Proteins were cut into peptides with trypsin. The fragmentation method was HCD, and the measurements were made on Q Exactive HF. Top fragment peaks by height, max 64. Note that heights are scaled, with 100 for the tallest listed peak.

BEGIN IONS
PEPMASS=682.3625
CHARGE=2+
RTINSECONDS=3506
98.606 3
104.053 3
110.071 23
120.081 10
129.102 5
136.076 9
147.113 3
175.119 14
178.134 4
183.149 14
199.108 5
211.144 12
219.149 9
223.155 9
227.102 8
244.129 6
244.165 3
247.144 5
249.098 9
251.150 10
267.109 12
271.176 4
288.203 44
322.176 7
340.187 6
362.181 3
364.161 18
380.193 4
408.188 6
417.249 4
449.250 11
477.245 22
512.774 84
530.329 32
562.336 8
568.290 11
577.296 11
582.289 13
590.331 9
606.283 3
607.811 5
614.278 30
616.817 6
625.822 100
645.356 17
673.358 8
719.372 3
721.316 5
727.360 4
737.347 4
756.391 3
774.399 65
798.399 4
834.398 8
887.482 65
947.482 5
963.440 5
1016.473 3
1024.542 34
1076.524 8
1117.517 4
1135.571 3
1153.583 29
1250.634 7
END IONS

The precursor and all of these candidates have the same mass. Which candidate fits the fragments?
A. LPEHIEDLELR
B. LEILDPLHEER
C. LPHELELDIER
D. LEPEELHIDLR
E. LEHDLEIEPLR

It's A: LPEHIEDLELR.

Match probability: 0.99
Annotated peaks:
| m/z | ion |
|---|---|
| 175.12 | y1+ +R |
| 288.20 | y2+ +L |
| 417.25 | y3+ +E |
| 530.33 | y4+ +L |
| 645.36 | y5+ +D |
| 774.40 | y6+ +E |
| 887.48 | y7+ +I |
| 1024.54 | y8+ +H |
| 512.77 | y8++ |
| 1153.58 | y9+ +E |
| 577.30 | y9++ |
| 1250.63 | y10+ +P |
| 625.82 | y10++ |
| 211.14 | b2+ +LP |
| 340.19 | b3+ +E |
| 477.25 | b4+ +H |
| 590.33 | b5+ +I |
| 719.37 | b6+ +E |
| 834.40 | b7+ +D |
| 947.48 | b8+ +L |
| 1076.52 | b9+ +E |
| 271.18 | y2-NH3+ |
| 756.39 | y6-H2O+ |
| 1135.57 | y9-H2O+ |
| 568.29 | y9-H2O++ |
| 616.82 | y10-H2O++ |
| 322.18 | b3-H2O+ |
| 183.15 | a2+ |
| 449.25 | a4+ |
| 562.34 | a5+ |
| 673.36 | precursor-H2O++ |
| 199.11 | PE-CO internal |
| 223.16 | HI-CO internal |
| 227.10 | PE internal |
| 249.10 | EH-H2O internal |
| 251.15 | HI internal |
| 267.11 | EH internal |
| 362.18 | EHI-H2O internal |
| 364.16 | PEH internal |
| 380.19 | EHI internal |
| 721.32 | PEHIED internal |
| 110.07 | imm. H |